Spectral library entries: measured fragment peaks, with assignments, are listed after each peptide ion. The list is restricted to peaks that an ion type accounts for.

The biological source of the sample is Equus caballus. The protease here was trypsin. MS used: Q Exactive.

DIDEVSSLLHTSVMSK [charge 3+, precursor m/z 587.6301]
(130.0864,7) = y1-NH3
(147.1129,12) = y1
(201.1235,100) = a2
(216.1346,5) = y2-H2O
(229.1186,12) = b2
(234.1450,16) = y2
(270.1446,6) = internal SSL-H2O
(288.1559,3) = internal SSL
(344.1450,10) = b3
(365.1856,5) = y3
(652.3347,7) = y6
(771.3804,3) = y7-H2O
(789.3944,8) = y7
(902.4735,5) = y8
(1189.6244,4) = y11
Confidence: 0.99

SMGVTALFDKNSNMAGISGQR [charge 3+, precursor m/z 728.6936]
(158.0928,15) = y1-NH3
(175.1191,63) = y1
(191.0851,97) = a2
(219.0800,86) = b2
(240.1339,29) = internal GVT-H2O
(258.1452,64) = internal GVT
(276.1014,100) = b3
(286.1766,21) = internal TAL
(360.1987,18) = y3
(430.2048,16) = y4-NH3
(447.2317,61) = y4
(560.3156,16) = y5
(617.3366,92) = y6
(688.3751,77) = y7
(819.4151,30) = y8
(933.4509,20) = y9
(1020.4907,30) = y10
(1134.5338,37) = y11
(1377.6473,21) = y13
Confidence: 0.99

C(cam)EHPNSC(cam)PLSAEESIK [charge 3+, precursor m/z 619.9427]
(130.0864,19) = y1-NH3
(131.0819,9) = internal SA-CO
(133.0432,53) = a1
(147.1130,28) = y1
(159.0768,20) = internal SA
(173.0924,9) = internal AE-CO
(183.1495,55) = internal PL-CO
(201.0874,11) = internal AE
(201.1237,9) = internal LS
(211.1445,13) = internal PL
(212.1028,17) = internal PN
(235.1187,15) = internal HP
(259.0933,12) = internal EE
(260.1974,15) = y2
(281.1247,9) = internal PNS-H2O
(288.1190,9) = internal SAE
(298.1764,8) = internal PLS
(299.1349,19) = internal PNS
(328.1140,15) = internal EES-H2O
(330.1299,8) = internal AEE
(346.1248,9) = internal EES
(347.2295,34) = y3
(409.1288,11) = b3-H2O
(417.1607,11) = internal SAEE
(427.1399,78) = b3
(459.1658,9) = internal PNSC(cam)
(476.2725,24) = y4
(605.3163,18) = y5
(638.2349,17) = b5
(676.3516,37) = y6
(707.2553,18) = b6-H2O
(725.2681,30) = b6
(745.3729,9) = y7-H2O
(763.3841,100) = y7
(857.3015,10) = a7
(867.2881,22) = b7-H2O
(876.4665,22) = y8
(885.2990,43) = b7
(973.5222,36) = y9
Confidence: 0.99